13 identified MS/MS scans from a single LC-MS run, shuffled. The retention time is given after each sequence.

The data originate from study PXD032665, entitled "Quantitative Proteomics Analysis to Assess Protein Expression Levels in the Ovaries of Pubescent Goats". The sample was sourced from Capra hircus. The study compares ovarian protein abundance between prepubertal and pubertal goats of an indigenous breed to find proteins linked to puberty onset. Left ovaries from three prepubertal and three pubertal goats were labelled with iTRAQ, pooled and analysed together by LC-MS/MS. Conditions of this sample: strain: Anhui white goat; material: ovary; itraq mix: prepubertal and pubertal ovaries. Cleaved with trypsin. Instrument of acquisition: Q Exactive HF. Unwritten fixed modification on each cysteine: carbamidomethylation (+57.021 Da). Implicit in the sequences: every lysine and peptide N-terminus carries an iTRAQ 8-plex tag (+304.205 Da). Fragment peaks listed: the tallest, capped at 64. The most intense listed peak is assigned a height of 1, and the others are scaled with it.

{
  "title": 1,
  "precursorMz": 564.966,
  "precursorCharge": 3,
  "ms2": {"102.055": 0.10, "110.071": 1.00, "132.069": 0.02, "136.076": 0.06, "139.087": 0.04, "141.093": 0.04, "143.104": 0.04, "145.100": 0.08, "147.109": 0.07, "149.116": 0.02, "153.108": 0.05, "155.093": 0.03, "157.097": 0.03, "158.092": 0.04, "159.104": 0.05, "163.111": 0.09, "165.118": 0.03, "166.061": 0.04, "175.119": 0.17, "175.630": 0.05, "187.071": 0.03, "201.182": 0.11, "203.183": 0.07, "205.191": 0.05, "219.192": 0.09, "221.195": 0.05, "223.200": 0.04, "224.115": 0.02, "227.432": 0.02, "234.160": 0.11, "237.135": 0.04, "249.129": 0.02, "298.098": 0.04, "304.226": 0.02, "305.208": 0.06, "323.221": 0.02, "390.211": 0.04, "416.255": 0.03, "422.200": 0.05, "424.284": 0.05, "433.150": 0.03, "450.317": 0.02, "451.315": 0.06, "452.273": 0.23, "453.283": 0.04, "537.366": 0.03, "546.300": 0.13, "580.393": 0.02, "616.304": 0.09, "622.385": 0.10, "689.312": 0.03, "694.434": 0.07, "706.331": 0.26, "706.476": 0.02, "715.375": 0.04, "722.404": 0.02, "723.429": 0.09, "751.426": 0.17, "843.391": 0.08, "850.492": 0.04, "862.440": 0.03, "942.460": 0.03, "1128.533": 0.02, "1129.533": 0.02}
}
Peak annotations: 175.119 y1 +R, 546.300 y5, 706.331 y6 +C, 843.391 y7 +H, 422.200 y7++, 942.460 y8 +V, 1128.533 y10 +GE, 452.273 b1 +F, 622.385 b3 +LG, 751.426 b4 +E, 850.492 b5 +V, 158.092 y1-NH3, 689.312 y6-NH3, 424.284 a1, 537.366 a2, 187.071 int GE, 237.135 int VH, 298.098 int HC, 433.150 int CGTN, 102.055 imm E, 110.071 imm H, 1129.533 y10 iso1
Best hit: FLGEVHCGTNVR
Match confidence: 0.99
RT (min): 35.7

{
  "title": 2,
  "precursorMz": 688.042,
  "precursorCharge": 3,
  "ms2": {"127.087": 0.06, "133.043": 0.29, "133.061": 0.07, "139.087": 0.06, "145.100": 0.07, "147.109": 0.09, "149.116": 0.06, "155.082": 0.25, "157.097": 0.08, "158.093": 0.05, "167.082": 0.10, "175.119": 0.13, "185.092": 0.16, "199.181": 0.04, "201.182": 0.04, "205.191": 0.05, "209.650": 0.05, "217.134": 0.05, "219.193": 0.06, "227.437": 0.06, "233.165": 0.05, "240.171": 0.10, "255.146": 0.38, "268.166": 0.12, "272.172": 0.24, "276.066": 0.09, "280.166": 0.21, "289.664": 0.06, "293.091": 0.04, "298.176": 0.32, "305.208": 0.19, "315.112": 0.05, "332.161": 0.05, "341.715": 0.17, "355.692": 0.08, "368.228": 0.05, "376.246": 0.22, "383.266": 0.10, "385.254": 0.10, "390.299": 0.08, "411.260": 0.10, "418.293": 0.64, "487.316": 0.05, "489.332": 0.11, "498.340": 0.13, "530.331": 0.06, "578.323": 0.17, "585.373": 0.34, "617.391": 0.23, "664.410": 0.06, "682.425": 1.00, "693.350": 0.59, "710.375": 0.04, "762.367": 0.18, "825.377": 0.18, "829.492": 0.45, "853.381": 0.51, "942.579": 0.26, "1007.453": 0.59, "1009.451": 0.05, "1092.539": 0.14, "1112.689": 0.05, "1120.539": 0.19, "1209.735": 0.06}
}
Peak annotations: 175.119 y1 +R, 272.172 y2 +P, 385.254 y3 +L, 498.340 y4 +L, 585.373 y5 +S, 682.425 y6 +P, 341.715 y6++, 829.492 y7 +F, 942.579 y8 +I, 1112.689 y10 +GL, 1209.735 y11 +P, 418.293 b1 +L, 578.323 b2 +C, 693.350 b3 +D, 853.381 b4 +C, 1007.453 b6 +PG, 1120.539 b7 +L, 158.093 y1-NH3, 255.146 y2-NH3, 368.228 y3-NH3, 664.410 y6-H2O, 390.299 a1, 127.087 int PG-CO, 155.082 int PG, 157.097 int PS-CO, 167.082 int PS-H2O, 185.092 int PS, 268.166 int PGL, 276.066 int CD, 280.166 int PSL-H2O, 298.176 int PSL, 315.112 int CPG, 332.161 int FPS, 411.260 int PSLL, 133.043 imm C(cam)
Best hit: LCDCPGLIFPSLLPR
Match confidence: 0.99
RT (min): 58.4

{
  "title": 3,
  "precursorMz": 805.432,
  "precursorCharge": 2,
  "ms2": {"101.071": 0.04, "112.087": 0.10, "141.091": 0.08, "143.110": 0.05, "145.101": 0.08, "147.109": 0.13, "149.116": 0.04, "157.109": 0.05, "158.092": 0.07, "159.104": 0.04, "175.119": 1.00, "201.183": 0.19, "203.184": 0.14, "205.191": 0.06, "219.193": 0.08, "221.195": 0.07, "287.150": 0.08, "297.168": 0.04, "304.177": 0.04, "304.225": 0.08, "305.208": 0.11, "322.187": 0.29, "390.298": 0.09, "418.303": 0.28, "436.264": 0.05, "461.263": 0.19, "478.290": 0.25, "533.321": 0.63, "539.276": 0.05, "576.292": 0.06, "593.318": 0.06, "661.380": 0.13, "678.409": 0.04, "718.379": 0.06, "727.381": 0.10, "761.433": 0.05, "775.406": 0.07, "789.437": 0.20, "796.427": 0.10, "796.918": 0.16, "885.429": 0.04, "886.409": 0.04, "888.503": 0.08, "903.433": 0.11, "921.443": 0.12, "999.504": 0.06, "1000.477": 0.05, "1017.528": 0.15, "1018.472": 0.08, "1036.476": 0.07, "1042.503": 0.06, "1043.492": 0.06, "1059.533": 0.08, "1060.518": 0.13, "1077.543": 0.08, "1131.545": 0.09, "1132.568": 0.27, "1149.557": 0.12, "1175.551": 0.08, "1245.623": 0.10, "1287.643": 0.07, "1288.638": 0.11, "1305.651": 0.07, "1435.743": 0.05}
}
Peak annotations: 175.119 y1 +R, 478.290 y3 +FR, 593.318 y4 +D, 1077.543 y8, 539.276 y8++, 418.303 b1 +L, 533.321 b2 +D, 661.380 b3 +Q, 789.437 b4 +Q, 888.503 b5 +V, 1132.568 b7 +ED, 1435.743 b9 +FR, 718.379 b9++, 157.109 y1-H2O, 158.092 y1-NH3, 461.263 y3-NH3, 576.292 y4-NH3, 1059.533 y8-H2O, 1060.518 y8-NH3, 1175.551 y9-NH3, 390.298 a1, 796.427 precursor-H2O++, 796.918 precursor-NH3++, 304.177 int FR, 101.071 imm Q, 112.087 imm R-NH3
Best hit: LDQQVEDFRR
Match confidence: 0.99
RT (min): 33.8

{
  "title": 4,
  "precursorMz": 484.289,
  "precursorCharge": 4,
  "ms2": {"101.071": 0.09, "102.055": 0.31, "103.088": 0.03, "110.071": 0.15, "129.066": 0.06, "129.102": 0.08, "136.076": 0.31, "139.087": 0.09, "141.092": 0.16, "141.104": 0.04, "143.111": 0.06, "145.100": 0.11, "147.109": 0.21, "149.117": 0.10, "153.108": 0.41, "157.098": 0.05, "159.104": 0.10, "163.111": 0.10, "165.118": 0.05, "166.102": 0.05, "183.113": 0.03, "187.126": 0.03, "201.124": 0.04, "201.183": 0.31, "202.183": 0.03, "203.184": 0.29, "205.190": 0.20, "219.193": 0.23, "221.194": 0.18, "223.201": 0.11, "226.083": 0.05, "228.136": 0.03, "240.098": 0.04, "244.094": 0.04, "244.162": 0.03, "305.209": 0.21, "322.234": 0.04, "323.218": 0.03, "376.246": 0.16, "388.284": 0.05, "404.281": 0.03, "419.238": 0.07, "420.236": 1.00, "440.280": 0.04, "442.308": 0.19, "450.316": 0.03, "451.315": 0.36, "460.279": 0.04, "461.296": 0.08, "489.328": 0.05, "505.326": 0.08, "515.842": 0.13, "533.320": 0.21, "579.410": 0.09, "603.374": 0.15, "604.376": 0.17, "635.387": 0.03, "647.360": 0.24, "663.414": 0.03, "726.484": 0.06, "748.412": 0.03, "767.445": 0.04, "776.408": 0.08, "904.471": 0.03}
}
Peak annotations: 451.315 y1 +K, 442.308 y2++ +K, 515.842 y3++ +F, 420.236 b1 +D, 533.320 b2 +L, 647.360 b3 +N, 776.408 b4 +E, 635.387 y5-H2O++, 505.326 a2, 748.412 a4, 101.071 imm Q, 102.055 imm E, 305.209 cleaved tag
Best hit: DLNEQFKK
Match confidence: 0.99
RT (min): 30.3

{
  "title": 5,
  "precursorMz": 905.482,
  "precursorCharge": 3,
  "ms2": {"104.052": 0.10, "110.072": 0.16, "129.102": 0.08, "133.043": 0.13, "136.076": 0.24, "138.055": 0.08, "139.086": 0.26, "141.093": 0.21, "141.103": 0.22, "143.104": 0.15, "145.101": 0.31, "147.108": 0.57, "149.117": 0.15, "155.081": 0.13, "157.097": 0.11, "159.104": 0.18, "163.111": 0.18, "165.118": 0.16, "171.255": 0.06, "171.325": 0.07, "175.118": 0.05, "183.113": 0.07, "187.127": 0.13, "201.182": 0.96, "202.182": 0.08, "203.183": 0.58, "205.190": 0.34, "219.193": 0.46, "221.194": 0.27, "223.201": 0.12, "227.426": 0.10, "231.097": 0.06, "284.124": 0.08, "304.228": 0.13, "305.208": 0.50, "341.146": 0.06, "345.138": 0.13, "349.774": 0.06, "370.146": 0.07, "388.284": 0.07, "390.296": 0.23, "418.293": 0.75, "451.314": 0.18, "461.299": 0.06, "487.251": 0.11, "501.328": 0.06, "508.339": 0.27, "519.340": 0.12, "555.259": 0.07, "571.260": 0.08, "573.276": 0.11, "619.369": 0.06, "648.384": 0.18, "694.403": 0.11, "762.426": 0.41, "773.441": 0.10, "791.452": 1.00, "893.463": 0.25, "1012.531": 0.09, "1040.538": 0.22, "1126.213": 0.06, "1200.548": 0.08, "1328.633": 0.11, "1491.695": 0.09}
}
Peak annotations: 451.314 y1 +K, 508.339 y2 +G, 694.403 y4 +GE, 791.452 y5 +P, 418.293 b1 +I, 519.340 b2 +T, 648.384 b3 +E, 762.426 b4 +N, 893.463 b5 +M, 1040.538 b6 +F, 1200.548 b7 +C, 1328.633 b9 +AG, 1491.695 b10 +Y, 619.369 y3-H2O, 773.441 y5-H2O, 501.328 b2-H2O, 390.296 a1, 284.124 int PGE, 341.146 int PGEG, 345.138 int TEN, 104.052 imm M, 133.043 imm C(cam), 136.076 imm Y
Best hit: ITENMFCAGYKPGEGK
Match confidence: 0.99
RT (min): 41.0

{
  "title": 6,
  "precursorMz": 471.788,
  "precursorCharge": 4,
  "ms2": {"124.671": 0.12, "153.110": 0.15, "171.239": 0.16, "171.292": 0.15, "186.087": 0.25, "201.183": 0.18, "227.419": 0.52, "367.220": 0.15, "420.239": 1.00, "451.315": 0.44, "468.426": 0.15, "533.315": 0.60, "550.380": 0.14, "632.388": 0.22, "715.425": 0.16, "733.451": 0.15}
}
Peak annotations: 451.315 y1 +K, 550.380 y2 +V, 420.239 b1 +D, 533.315 b2 +I, 632.388 b3 +V, 733.451 b4 +T, 715.425 b4-H2O, 186.087 int AN
Best hit: DIVTVANAVFVK
Match confidence: 0.99
RT (min): 52.8

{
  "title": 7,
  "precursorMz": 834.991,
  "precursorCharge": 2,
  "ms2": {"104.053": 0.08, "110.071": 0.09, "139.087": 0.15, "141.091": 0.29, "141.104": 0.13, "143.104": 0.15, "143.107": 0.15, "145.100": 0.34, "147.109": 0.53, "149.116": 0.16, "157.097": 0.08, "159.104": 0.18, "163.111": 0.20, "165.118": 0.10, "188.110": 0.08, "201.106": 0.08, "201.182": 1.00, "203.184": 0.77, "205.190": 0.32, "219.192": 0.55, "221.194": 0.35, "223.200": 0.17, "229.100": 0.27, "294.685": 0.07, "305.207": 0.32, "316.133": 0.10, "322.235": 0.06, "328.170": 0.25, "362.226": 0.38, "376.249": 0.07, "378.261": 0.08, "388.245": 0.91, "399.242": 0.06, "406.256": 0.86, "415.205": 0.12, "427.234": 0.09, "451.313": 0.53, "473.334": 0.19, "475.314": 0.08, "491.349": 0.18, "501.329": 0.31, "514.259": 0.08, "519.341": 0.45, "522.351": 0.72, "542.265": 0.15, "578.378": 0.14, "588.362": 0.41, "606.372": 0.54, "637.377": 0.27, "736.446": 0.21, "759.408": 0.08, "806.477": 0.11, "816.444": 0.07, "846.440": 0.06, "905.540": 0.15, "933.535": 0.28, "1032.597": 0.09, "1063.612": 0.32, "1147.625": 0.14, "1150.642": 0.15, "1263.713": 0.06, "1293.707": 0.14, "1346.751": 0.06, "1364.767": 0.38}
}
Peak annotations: 451.313 y1 +K, 522.351 y2 +A, 637.377 y3 +D, 736.446 y4 +V, 1063.612 y7 +PMV, 1150.642 y8 +S, 1263.713 y9 +I, 406.256 b1 +T, 519.341 b2 +I, 606.372 b3 +S, 933.535 b6 +PMV, 1032.597 b7 +V, 1147.625 b8 +D, 501.329 b2-H2O, 588.362 b3-H2O, 816.444 b5-H2O, 378.261 a1, 491.349 a2, 578.378 a3, 905.540 a6, 427.234 int PMVV, 104.053 imm M
Best hit: TISPMVVDAK
Match confidence: 0.99
RT (min): 39.3

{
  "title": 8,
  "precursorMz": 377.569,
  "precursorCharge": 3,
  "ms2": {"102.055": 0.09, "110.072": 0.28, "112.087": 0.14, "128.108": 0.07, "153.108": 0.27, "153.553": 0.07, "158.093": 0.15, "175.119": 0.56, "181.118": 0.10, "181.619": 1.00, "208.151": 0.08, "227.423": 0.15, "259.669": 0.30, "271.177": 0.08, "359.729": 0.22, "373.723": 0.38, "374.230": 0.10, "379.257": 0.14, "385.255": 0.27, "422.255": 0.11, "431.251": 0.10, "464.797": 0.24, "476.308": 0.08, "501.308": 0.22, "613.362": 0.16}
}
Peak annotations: 175.119 y1 +R, 385.255 y3 +PI, 613.362 y5 +DI, 259.669 b2++ +GR, 373.723 b4++ +DI, 422.255 b5++ +P, 158.093 y1-NH3, 271.177 y2-NH3, 501.308 b2-NH3, 112.087 imm R-NH3
Best hit: GRDIPIR
Match confidence: 0.90
RT (min): 21.9

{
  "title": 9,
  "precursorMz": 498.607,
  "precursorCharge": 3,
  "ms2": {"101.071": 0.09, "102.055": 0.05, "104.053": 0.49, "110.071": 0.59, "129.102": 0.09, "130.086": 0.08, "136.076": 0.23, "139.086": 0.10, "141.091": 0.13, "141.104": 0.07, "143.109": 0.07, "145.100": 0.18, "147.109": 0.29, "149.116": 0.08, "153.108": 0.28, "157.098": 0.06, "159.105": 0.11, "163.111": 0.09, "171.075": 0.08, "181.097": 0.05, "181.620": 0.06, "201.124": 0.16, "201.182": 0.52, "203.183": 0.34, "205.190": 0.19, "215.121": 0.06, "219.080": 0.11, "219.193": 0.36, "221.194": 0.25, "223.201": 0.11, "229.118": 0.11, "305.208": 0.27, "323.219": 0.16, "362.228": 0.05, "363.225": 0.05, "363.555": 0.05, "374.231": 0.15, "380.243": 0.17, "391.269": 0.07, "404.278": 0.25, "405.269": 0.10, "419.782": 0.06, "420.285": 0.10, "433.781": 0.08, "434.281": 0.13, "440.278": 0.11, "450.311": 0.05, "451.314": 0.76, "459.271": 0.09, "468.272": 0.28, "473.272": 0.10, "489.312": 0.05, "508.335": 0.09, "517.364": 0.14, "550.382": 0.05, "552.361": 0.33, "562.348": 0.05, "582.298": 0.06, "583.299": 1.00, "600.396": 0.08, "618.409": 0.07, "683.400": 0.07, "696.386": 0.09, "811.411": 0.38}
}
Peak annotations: 451.314 y1 +K, 552.361 y2 +T, 683.400 y3 +M, 468.272 b1 +Y, 583.299 b2 +D, 696.386 b3 +I, 811.411 b4 +D, 440.278 a1, 104.053 imm M, 136.076 imm Y, 305.208 cleaved tag
Best hit: YDIDMTK
Match confidence: 0.99
RT (min): 35.1

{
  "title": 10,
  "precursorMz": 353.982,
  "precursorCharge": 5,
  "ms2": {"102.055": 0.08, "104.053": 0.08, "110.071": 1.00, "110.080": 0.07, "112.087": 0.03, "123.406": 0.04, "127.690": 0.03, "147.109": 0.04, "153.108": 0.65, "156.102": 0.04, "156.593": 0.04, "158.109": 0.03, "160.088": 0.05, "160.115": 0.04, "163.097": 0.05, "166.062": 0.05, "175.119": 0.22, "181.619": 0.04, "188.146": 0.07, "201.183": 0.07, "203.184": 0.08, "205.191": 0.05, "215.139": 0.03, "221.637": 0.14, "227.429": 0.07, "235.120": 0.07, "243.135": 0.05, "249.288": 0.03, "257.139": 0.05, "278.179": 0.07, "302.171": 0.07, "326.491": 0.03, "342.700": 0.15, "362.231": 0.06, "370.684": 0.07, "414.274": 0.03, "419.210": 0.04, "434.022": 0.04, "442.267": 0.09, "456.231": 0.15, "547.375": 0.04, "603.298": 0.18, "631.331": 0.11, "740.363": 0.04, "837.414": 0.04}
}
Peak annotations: 175.119 y1 +R, 156.593 y2++ +H, 456.231 y4 +GS, 603.298 y5 +F, 740.363 y6 +H, 370.684 y6++, 837.414 y7 +P, 419.210 y7++, 442.267 b1 +H, 221.637 b1++, 278.179 b2++ +L, 342.700 b3++ +E, 414.274 a1, 215.139 int LE-CO, 235.120 int PH, 243.135 int LE, 102.055 imm E, 104.053 imm M, 110.071 imm H, 112.087 imm R-NH3
Best hit: HLEMNPHFGSHR
Match confidence: 0.99
RT (min): 25.7

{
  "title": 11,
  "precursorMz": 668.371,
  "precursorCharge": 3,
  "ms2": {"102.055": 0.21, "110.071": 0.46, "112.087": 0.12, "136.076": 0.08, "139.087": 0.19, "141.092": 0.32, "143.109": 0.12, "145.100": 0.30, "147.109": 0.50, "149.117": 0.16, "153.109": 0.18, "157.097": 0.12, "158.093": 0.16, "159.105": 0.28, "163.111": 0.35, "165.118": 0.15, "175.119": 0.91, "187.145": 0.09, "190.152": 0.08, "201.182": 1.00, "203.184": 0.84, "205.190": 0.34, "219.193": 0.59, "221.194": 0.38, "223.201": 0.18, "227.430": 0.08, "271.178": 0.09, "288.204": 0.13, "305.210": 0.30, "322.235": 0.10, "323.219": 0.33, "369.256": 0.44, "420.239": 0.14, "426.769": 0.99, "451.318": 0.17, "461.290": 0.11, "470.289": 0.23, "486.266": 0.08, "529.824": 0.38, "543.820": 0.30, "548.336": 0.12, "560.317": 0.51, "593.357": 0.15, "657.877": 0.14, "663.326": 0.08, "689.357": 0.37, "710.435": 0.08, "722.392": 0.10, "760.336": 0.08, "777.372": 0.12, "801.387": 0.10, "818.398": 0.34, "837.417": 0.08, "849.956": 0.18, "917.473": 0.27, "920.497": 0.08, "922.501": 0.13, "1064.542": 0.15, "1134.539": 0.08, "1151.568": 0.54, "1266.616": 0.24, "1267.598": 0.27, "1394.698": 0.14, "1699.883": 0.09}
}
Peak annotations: 175.119 y1 +R, 288.204 y2 +L, 560.317 y5 +GNT, 689.357 y6 +E, 818.398 y7 +E, 917.473 y8 +V, 1064.542 y9 +F, 1151.568 y10 +S, 1266.616 y11 +D, 369.256 b1++ +K, 426.769 b2++ +D, 470.289 b3++ +S, 543.820 b4++ +F, 593.357 b5++ +V, 657.877 b6++ +E, 722.392 b7++ +E, 158.093 y1-NH3, 271.178 y2-NH3, 486.266 y4-NH3, 801.387 y7-NH3, 1134.539 y10-NH3, 461.290 b3-H2O++, 849.956 b10-NH3++, 102.055 imm E, 112.087 imm R-NH3, 305.210 cleaved tag
Best hit: KDSFVEEGNTLR
Match confidence: 0.99
RT (min): 33.0

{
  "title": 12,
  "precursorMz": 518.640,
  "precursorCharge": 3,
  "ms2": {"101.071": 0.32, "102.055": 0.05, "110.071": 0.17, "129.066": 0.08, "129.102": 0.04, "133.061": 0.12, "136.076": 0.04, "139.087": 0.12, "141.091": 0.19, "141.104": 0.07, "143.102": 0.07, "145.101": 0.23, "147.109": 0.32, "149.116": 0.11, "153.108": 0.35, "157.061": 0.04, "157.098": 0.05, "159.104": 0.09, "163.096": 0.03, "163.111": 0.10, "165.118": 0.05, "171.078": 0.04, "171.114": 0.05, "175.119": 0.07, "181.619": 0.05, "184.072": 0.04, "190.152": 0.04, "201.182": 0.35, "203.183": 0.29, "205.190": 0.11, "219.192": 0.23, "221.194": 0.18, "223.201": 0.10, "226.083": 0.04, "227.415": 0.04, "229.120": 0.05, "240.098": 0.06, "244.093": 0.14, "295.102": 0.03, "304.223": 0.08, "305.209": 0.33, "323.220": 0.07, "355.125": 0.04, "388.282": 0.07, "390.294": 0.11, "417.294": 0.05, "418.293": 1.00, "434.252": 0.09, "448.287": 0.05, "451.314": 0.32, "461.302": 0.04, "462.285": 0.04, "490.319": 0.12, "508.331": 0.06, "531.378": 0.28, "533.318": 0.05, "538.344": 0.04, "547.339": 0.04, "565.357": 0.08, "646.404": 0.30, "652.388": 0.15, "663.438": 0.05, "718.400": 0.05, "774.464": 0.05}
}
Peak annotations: 451.314 y1 +K, 565.357 y2 +N, 652.388 y3 +S, 418.293 b1 +L, 531.378 b2 +I, 646.404 b3 +D, 774.464 b4 +Q, 390.294 a1, 101.071 imm Q, 305.209 cleaved tag
Best hit: LIDQQSNK
Match confidence: 0.99
RT (min): 29.6

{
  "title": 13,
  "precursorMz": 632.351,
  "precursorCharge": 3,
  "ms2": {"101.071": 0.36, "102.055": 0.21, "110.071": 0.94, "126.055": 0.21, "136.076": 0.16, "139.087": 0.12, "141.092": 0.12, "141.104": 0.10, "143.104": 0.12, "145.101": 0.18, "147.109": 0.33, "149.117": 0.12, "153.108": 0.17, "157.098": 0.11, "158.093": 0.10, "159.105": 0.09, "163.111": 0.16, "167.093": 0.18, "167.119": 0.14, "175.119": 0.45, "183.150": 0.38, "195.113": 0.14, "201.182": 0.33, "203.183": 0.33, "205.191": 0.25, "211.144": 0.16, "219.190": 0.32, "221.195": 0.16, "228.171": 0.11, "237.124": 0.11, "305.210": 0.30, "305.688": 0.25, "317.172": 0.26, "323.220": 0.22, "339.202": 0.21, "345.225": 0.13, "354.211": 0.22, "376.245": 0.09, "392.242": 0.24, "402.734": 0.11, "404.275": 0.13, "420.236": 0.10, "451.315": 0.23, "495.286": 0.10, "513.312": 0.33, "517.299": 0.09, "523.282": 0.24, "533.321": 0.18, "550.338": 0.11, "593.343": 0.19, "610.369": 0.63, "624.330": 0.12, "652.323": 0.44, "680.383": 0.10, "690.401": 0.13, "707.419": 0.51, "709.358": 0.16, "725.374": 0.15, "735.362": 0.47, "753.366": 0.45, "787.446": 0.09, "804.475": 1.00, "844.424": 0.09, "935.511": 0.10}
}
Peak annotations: 175.119 y1 +R, 513.312 y4 +PLQ, 610.369 y5 +P, 305.688 y5++, 707.419 y6 +P, 354.211 y6++, 804.475 y7 +P, 402.734 y7++, 392.242 b1 +S, 523.282 b2 +M, 652.323 b3 +E, 753.366 b4 +T, 158.093 y1-NH3, 593.343 y5-NH3, 690.401 y6-NH3, 787.446 y7-NH3, 735.362 b4-H2O, 495.286 a2, 624.330 a3, 725.374 a4, 167.119 int PP-CO, 183.150 int PL-CO, 195.113 int PP, 211.144 int PL, 339.202 int PLQ, 101.071 imm Q, 102.055 imm E, 305.210 cleaved tag
Best hit: SMETPLQPPPPLQR
Match confidence: 0.99
RT (min): 42.1